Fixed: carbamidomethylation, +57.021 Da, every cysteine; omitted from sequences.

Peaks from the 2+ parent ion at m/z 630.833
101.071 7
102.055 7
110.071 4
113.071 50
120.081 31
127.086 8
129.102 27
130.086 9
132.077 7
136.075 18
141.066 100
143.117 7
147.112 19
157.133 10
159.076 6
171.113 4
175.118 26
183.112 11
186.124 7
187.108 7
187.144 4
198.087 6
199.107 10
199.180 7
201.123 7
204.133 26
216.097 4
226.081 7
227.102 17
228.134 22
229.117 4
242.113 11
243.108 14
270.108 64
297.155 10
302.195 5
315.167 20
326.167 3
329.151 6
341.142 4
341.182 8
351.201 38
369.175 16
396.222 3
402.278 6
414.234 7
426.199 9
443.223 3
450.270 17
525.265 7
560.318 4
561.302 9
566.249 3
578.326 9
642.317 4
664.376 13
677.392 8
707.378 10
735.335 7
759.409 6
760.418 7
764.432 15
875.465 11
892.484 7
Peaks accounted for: y1 +K = 147.11, y2 +G = 204.13, y3 +F = 351.20, y4 +V = 450.27, y5 +Q = 578.33, y6 +V = 677.39, y7 +S = 764.43, y8 +Q = 892.48, b1 +(carb)-P = 141.07, b2 +E = 270.11, b3 +V = 369.18, y1-H2O = 129.10, y1-NH3 = 130.09, y2-H2O = 186.12, y2-NH3 = 187.11, y5-NH3 = 561.30, y8-NH3 = 875.47, b5-H2O = 566.25, a1 = 113.07, a2 = 242.11, a3 = 341.18, internal QS-H2O = 198.09, internal EV-CO = 201.12, internal QS = 216.10, internal VQ = 228.13, internal EV = 229.12, internal VQS-H2O = 297.16, internal VQS = 315.17, internal VQSV = 414.23, internal QSVQ = 443.22, imm Q = 101.07, imm E = 102.06, imm F = 120.08
Best match: (carb)-PEVQSVQVFGK
Probability: 85%
Close rivals: none
PTMs: carbamylation on the N-terminus; Molecular formula: C56H89N15O18; Calculated monoisotopic mass: 1259.6510 Da; Bond coverage: 10 of 10

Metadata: Source organism: Phaeodactylum tricornutum. Recorded for this sample: strain: Pt1 CCMP2561; material: cells; time: 7 days. The sample was digested using trypsin. Tandem mass spectra were obtained on Q Exactive HF by means of HCD fragmentation.